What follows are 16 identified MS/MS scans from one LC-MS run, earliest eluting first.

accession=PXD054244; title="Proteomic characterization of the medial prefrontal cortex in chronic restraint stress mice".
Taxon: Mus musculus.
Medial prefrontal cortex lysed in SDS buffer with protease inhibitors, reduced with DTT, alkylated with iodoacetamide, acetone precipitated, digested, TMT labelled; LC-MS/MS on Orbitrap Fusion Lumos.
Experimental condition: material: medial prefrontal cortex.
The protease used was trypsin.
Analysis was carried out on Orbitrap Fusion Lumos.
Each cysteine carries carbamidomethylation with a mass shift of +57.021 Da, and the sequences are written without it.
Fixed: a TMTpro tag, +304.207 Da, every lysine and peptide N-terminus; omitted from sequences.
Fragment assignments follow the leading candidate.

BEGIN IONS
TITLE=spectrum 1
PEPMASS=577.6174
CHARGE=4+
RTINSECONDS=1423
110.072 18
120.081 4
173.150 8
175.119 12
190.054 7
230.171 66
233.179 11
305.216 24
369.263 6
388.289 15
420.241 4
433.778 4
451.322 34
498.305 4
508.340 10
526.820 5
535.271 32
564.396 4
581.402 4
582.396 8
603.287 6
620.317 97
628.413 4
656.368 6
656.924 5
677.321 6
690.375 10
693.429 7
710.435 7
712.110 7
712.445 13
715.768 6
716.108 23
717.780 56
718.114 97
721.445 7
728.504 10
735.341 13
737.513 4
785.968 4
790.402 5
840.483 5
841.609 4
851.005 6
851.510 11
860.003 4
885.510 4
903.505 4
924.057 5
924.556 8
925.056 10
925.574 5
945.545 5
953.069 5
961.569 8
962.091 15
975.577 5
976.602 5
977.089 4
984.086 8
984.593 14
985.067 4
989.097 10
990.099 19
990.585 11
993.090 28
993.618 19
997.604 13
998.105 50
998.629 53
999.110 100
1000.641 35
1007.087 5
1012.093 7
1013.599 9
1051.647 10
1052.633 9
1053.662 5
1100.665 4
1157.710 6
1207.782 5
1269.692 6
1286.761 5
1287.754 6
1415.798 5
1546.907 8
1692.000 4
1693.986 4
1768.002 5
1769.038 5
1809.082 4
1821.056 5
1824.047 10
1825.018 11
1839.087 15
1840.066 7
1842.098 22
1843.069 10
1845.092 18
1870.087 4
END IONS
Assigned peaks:
- cleaved tag, 305.216
- b1^2, 369.263
- b2^2, 433.778
- y1, 451.322
- b3^2, 498.305
- b4^2, 526.820
- y6^2, 628.413
- b7^2, 656.368
- y7^2, 656.924
- y8-H2O^2, 712.445
- y8^2, 721.445
- b1, 737.513
- y9^2, 785.968
- b4, 1052.633
- b9-H2O, 1839.087
- b9-NH3, 1840.066
Candidate: KEEGTGTLKK, 0.90
Calculated mass: 2306.4316 Da

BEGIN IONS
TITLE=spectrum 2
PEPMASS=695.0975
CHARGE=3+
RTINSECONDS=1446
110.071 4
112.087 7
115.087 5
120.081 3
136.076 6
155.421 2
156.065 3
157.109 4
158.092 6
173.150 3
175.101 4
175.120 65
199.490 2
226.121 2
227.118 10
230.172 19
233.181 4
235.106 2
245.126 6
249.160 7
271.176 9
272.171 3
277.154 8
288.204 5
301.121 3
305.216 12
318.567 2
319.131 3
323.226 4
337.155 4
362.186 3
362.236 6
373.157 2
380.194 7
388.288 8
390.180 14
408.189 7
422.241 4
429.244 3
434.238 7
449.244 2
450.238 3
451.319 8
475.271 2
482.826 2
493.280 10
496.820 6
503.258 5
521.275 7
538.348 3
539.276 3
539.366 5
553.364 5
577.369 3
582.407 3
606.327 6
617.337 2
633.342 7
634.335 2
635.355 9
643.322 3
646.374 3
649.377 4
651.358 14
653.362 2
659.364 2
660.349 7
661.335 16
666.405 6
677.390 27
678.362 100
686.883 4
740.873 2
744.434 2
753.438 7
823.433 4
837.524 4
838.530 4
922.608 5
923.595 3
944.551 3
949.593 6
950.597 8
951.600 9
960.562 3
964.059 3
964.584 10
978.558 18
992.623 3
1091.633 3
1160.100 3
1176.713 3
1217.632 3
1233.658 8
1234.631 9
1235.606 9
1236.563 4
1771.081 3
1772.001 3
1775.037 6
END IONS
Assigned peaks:
- b1, 362.236
- y1, 451.319
- b4^2, 496.820
- y2, 538.348
- b5^2, 553.364
- y3-NH3, 649.377
- y3, 666.405
- y4, 753.438
- y6, 978.558
- b4, 992.623
- y7, 1091.633
Candidate: GPTKLPQSQSK, 0.90
Calculated mass: 2082.2619 Da

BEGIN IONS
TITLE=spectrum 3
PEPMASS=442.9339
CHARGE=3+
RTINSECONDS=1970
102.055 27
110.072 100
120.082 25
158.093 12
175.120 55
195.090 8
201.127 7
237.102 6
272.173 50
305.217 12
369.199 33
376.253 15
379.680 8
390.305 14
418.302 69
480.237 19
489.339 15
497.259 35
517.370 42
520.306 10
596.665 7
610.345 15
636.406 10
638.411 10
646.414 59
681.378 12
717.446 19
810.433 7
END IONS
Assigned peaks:
- imm. E, 102.055
- imm. H, 110.072
- y1-NH3, 158.093
- y1, 175.120
- internal GH, 195.090
- cleaved tag, 305.217
- y3, 369.199
- a1, 390.305
- b1, 418.302
- y4-NH3, 480.237
- y4, 497.259
- b2, 517.370
- y5, 610.345
- b3, 646.414
- y6, 681.378
- b4, 717.446
- y7, 810.433
Candidate: LVEALQGHR, 0.99
Calculated mass: 1325.7740 Da

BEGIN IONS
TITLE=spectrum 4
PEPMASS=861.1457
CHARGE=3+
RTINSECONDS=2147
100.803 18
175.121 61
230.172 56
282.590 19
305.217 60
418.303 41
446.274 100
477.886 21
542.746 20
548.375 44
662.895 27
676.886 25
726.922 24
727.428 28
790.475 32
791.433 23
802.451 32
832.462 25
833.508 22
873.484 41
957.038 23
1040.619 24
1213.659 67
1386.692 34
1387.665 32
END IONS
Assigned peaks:
- y1, 175.121
- cleaved tag, 305.217
- b1, 418.303
- y4, 446.274
- b6^2, 662.895
- b7^2, 726.922
- b7^2 13C, 727.428
- y7, 802.451
- y8, 873.484
- y12, 1386.692
Candidate: LTKEDEQQQALQDIASR, 0.99
Calculated mass: 2580.4004 Da

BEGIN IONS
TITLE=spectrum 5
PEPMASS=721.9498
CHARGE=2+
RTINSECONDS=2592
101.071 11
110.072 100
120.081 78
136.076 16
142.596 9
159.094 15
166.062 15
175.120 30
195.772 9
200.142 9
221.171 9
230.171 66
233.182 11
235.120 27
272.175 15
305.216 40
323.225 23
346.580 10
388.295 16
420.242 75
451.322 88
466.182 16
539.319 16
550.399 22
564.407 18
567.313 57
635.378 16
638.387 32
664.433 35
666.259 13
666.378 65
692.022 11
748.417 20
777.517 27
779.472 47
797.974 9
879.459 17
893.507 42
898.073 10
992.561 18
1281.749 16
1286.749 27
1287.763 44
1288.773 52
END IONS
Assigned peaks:
- imm. F, 120.081
- cleaved tag, 305.216
- b1, 420.242
- y1, 451.322
- a2, 539.319
- y2, 550.399
- b2, 567.313
- a3, 638.387
- y3, 664.433
- b3, 666.378
- y4, 777.517
- b4, 779.472
- b5, 893.507
- b6, 992.561
Candidate: DFVLNVK, 0.99
Calculated mass: 1441.8790 Da

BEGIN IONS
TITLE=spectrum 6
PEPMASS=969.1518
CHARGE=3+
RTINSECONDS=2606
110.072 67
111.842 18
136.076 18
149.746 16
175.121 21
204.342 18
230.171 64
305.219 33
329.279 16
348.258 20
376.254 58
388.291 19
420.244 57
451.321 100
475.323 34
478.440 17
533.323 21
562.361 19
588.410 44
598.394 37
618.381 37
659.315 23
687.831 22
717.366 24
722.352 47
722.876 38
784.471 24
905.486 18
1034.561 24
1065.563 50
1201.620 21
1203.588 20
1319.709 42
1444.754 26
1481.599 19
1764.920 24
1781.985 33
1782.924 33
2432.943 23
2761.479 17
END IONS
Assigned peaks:
- imm. H, 110.072
- imm. Y, 136.076
- a1, 348.258
- b1, 376.254
- y1, 451.321
- b2, 475.323
- b3, 588.410
- y2, 598.394
- b9^2, 659.315
- b10^2, 687.831
- b11-H2O^2, 722.352
- y9^2, 722.876
- y3, 784.471
- y5, 1034.561
- b7, 1065.563
- y9, 1444.754
Candidate: AVLTCSEHDGSPPSEYSWFK, 0.99
Calculated mass: 2904.4249 Da

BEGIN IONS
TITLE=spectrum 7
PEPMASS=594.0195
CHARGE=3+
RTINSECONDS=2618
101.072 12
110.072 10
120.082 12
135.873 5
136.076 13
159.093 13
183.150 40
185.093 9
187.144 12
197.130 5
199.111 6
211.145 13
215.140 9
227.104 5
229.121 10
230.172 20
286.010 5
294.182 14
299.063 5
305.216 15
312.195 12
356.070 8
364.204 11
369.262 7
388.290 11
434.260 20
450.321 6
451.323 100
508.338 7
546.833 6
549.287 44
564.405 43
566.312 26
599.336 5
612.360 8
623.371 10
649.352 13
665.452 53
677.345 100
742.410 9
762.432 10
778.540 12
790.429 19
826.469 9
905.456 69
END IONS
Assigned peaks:
- imm. Q, 101.072
- internal PL-CO, 183.150
- internal LT-CO, 187.144
- internal LT-H2O, 197.130
- internal PL, 211.145
- internal LT, 215.140
- internal ID, 229.121
- internal PLT-H2O, 294.182
- cleaved tag, 305.216
- internal PLT, 312.195
- b1, 434.260
- y1, 451.323
- b2, 549.287
- y2, 564.405
- a3, 649.352
- y3, 665.452
- b3, 677.345
- a4, 762.432
- y4, 778.540
- b4, 790.429
- b5, 905.456
Candidate: EDQIDPLTLK, 0.99
Calculated mass: 1779.0275 Da

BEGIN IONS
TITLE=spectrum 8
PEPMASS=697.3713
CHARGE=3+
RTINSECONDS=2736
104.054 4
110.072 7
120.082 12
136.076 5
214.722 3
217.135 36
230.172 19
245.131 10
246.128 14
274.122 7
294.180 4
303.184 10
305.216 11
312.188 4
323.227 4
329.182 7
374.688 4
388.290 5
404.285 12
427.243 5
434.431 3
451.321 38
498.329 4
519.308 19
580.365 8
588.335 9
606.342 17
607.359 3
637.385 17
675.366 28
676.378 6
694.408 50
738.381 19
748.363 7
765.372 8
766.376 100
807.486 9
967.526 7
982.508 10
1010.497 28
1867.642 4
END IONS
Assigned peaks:
- imm. F, 120.082
- internal PF-CO, 217.135
- internal PF, 245.131
- internal IC-CO, 246.128
- internal IC, 274.122
- cleaved tag, 305.216
- b1, 404.285
- y1, 451.321
- b2, 519.308
- y2, 580.365
- b3-H2O, 588.335
- b3, 606.342
- y3, 637.385
- y4, 694.408
- a4, 738.381
- b4-H2O, 748.363
- b4, 766.376
- y5, 807.486
- y6, 967.526
- a6, 982.508
- b6, 1010.497
Candidate: VDSCPFICLGGEK, 0.99
Calculated mass: 2089.0833 Da

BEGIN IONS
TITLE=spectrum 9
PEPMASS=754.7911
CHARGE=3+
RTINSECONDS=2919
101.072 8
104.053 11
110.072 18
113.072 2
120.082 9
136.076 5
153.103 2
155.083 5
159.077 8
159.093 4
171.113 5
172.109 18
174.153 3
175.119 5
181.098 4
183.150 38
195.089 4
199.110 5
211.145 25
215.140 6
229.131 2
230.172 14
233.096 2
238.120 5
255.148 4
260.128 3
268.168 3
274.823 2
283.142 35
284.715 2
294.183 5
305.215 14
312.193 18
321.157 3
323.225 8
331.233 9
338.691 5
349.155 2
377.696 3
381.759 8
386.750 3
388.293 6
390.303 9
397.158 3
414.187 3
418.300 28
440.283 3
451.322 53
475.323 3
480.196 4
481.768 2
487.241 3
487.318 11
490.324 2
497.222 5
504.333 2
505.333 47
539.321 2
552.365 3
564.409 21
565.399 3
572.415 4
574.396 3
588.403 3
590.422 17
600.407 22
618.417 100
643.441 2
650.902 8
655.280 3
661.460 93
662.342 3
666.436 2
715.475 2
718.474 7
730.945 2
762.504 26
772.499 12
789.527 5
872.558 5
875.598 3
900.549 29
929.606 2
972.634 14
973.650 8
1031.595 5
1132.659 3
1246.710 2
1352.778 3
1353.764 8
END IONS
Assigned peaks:
- imm. Q, 101.072
- imm. M, 104.053
- internal PG, 155.083
- internal TG, 159.077
- internal TP-CO, 171.113
- internal TP-H2O, 181.098
- internal LP-CO, 183.150
- internal TP, 199.110
- internal LP, 211.145
- internal IT, 215.140
- internal MT, 233.096
- internal TGT, 260.128
- internal LPG, 268.168
- internal PGQ, 283.142
- internal TPI-H2O, 294.183
- cleaved tag, 305.215
- internal TPI, 312.193
- y3^2, 331.233
- y4^2, 381.759
- a1, 390.303
- b1, 418.300
- y1, 451.322
- b2-H2O, 487.318
- b2, 505.333
- y2, 564.409
- a3, 590.422
- b3-H2O, 600.407
- b3, 618.417
- y3, 661.460
- b4, 715.475
- y4, 762.504
- b5, 772.499
- a6, 872.558
- y5, 875.598
- b6, 900.549
- y6, 972.634
- b7, 1031.595
Candidate: ISLPGQMTGTPITPLK, 0.99
Calculated mass: 2261.3314 Da

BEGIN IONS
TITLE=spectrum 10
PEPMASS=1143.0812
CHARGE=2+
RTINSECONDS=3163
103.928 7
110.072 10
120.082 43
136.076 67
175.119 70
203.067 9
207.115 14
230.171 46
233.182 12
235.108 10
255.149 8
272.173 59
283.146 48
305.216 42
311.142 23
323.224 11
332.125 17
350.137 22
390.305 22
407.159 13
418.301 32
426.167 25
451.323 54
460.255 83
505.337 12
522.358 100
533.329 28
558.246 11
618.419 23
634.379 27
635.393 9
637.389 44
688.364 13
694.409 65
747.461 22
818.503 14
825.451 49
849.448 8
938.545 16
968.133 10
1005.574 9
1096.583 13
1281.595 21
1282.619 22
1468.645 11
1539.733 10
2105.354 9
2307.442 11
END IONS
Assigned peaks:
- imm. F, 120.082
- y1, 175.119
- cleaved tag, 305.216
- a1, 390.305
- b1, 418.301
- y4, 460.255
- a2, 505.337
- b2, 533.329
- y5-NH3, 558.246
- b3, 634.379
- y6, 688.364
- b4, 747.461
- b5, 818.503
- y11, 1281.595
Candidate: IDTIAADESFTELDLGDR, 0.99
Calculated mass: 2284.1395 Da

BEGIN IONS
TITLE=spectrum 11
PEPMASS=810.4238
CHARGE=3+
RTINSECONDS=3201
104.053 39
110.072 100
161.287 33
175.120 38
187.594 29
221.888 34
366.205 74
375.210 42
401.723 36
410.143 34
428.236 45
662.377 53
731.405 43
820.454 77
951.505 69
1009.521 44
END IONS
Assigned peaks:
- imm. M, 104.053
- y1, 175.120
- b4, 662.377
- b5-H2O, 731.405
- b6, 820.454
- b7, 951.505
- y8, 1009.521
Candidate: AASQSAMLQLDYGDTVWLR, 0.90
Calculated mass: 2428.2381 Da

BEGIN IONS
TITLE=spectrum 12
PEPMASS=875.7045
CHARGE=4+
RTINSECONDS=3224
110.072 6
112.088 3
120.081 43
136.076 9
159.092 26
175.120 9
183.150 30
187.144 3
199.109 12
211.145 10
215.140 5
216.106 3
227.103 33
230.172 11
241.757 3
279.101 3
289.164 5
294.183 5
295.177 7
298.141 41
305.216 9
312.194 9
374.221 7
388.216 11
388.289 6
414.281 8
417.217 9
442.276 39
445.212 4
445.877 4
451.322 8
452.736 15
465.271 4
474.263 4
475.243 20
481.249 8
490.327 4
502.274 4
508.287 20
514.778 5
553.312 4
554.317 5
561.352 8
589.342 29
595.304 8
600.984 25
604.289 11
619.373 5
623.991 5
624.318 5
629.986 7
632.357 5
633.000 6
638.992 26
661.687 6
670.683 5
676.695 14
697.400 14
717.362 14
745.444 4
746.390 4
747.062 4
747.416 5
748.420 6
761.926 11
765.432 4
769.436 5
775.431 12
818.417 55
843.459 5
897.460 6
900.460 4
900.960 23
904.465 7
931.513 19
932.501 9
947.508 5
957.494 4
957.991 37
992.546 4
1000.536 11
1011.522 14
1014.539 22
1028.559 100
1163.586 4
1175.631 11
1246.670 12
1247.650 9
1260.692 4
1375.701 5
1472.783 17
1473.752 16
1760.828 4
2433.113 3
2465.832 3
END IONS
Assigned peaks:
- imm. H, 110.072
- imm. R-NH3, 112.088
- imm. F, 120.081
- imm. Y, 136.076
- imm. W, 159.092
- y1, 175.120
- internal LP-CO, 183.150
- internal IT-CO, 187.144
- internal PE-CO, 199.109
- internal LP, 211.145
- internal IT, 215.140
- internal PE, 227.103
- internal YD, 279.101
- y3, 289.164
- internal PIT-H2O, 294.183
- b2^2, 295.177
- internal PEA, 298.141
- cleaved tag, 305.216
- internal PIT, 312.194
- b3^2, 388.216
- a1, 414.281
- b1, 442.276
- internal PEAF, 445.212
- b4^2, 452.736
- b6^3, 465.271
- y4, 475.243
- b5^2, 481.249
- b7^3, 508.287
- y9^2, 514.778
- a2, 561.352
- b2, 589.342
- b9^3, 600.984
- y5, 604.289
- b10^3, 638.992
- b11^3, 676.695
- b6^2, 697.400
- y6, 717.362
- a3, 747.416
- internal EGKE, 748.420
- b7^2, 761.926
- b3, 775.431
- y7, 818.417
- b8^2, 843.459
- b9^2, 900.960
- b4, 904.465
- y8, 931.513
- b10^2, 957.991
- y9-NH3, 1011.522
- b11^2, 1014.539
- y9, 1028.559
- y10, 1175.631
- y11, 1246.670
- y12, 1375.701
- y13, 1472.783
Candidate: HFWEGKEYDNLPEAFPITLEWGGR, 0.99
Calculated mass: 3498.7858 Da

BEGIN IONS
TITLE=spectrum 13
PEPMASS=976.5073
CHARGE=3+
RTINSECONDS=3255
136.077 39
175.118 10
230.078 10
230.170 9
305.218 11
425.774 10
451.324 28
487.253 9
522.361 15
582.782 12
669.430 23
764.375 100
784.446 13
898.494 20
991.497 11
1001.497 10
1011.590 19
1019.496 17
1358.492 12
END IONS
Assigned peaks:
- imm. Y, 136.077
- internal ND, 230.078
- y1, 451.324
- y2, 522.361
- y3, 669.430
- b5, 764.375
- y4, 784.446
- y5, 898.494
- b8-H2O, 1001.497
- y6, 1011.590
- b8, 1019.496
Candidate: ATDGDPGTYGQVSYSIINDFAK, 0.90
Calculated mass: 2926.4846 Da

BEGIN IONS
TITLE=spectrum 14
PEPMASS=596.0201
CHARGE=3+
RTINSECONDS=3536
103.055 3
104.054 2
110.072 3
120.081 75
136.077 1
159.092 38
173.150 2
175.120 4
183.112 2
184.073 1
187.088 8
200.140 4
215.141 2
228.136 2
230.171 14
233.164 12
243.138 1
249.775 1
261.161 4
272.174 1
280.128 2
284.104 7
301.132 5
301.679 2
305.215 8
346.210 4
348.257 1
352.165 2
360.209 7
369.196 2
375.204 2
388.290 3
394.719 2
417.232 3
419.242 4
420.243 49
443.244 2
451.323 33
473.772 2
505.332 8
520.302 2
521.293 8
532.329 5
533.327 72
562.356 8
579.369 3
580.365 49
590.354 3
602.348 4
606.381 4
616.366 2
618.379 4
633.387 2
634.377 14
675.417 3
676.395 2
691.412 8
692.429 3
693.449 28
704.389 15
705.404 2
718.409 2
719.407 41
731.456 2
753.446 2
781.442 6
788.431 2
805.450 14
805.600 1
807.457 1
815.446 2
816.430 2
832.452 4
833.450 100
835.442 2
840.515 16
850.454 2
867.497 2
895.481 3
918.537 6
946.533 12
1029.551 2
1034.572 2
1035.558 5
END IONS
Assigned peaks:
- imm. F, 120.081
- imm. W, 159.092
- internal NI-CO, 200.140
- internal NI, 228.136
- internal IF-CO, 233.164
- internal IF, 261.161
- internal WN, 301.132
- cleaved tag, 305.215
- internal NIF, 375.204
- b1, 420.243
- y1, 451.323
- a2, 505.332
- b2, 533.327
- y2-H2O, 562.356
- y2, 580.365
- a3, 691.412
- y3, 693.449
- b3, 719.407
- b4-H2O, 815.446
- b4-NH3, 816.430
- b4, 833.450
- y4, 840.515
- a5, 918.537
- b5, 946.533
Candidate: DIWNIFLEK, 0.99
Calculated mass: 1785.0322 Da

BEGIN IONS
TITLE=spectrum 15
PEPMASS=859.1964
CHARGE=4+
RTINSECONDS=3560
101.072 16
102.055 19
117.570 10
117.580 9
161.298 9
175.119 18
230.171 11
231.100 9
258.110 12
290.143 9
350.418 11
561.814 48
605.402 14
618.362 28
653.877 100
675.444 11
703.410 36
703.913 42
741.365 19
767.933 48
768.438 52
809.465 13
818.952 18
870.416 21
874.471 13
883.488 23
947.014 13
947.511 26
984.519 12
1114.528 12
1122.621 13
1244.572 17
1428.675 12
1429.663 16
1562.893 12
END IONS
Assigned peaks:
- imm. Q, 101.072
- imm. E, 102.055
- y1, 175.119
- internal ET, 231.100
- internal EQ, 258.110
- y2, 290.143
- b7^2, 561.814
- b8^2, 618.362
- b9^2, 653.877
- a3, 675.444
- b10^2, 703.410
- b10^2 13C, 703.913
- y6, 741.365
- b11^2, 767.933
- b11^2 13C, 768.438
- b12-H2O^2, 809.465
- y7, 870.416
- b13-NH3^2, 874.471
- b14^2, 947.014
- b14^2 13C, 947.511
- y9, 1114.528
- b7, 1122.621
- y12, 1428.675
Candidate: RLEAGYQIAVETEQIGQEMLENLSHDR, 0.90
Calculated mass: 3432.7268 Da

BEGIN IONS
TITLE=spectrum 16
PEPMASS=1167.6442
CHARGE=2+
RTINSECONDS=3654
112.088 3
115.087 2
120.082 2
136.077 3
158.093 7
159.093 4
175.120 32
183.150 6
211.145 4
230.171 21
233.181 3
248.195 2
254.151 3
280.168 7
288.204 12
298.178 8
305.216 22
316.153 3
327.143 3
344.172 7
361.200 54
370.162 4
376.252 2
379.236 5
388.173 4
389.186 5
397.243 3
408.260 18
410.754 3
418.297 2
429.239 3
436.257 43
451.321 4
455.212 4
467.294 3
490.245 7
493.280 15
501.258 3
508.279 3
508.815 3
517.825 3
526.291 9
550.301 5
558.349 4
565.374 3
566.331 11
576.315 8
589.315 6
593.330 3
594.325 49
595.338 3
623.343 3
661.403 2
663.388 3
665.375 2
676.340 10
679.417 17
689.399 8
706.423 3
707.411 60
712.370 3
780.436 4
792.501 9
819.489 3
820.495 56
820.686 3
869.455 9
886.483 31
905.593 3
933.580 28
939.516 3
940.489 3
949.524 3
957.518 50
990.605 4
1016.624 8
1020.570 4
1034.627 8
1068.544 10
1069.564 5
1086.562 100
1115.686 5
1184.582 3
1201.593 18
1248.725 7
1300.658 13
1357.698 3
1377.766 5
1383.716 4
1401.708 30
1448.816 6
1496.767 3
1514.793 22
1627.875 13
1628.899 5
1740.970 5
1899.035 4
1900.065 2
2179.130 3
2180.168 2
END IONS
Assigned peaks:
- imm. R-NH3, 112.088
- y1-NH3, 158.093
- imm. W, 159.093
- y1, 175.120
- internal PL-CO, 183.150
- internal PL, 211.145
- internal PLS-H2O, 280.168
- internal PLS, 298.178
- cleaved tag, 305.216
- internal TVD, 316.153
- y2-NH3, 344.172
- y2, 361.200
- internal PLSV, 397.243
- a1, 408.260
- internal LTVD, 429.239
- b1, 436.257
- y3, 490.245
- b2, 493.280
- internal PLSVE, 526.291
- a3, 566.331
- b3-H2O, 576.315
- y4, 589.315
- b3, 594.325
- y5, 676.340
- a4, 679.417
- b4-H2O, 689.399
- b4, 707.411
- internal PLSVEW, 712.370
- a5, 792.501
- b5, 820.495
- y7-NH3, 869.455
- y7, 886.483
- b6, 933.580
- y8-H2O, 939.516
- y8-NH3, 940.489
- y8, 957.518
- b7-H2O, 1016.624
- b7, 1034.627
- y9-H2O, 1068.544
- y9, 1086.562
- b8-H2O, 1115.686
- y10, 1201.593
- b9, 1248.725
- y11, 1300.658
- b10, 1377.766
- y12, 1401.708
- b11, 1448.816
- y13-H2O, 1496.767
- y13, 1514.793
- y14, 1627.875
- y15, 1740.970
- y17, 1899.035
Candidate: MGTLLLTVDEAPLSVEWR, 0.99
Calculated mass: 2333.2626 Da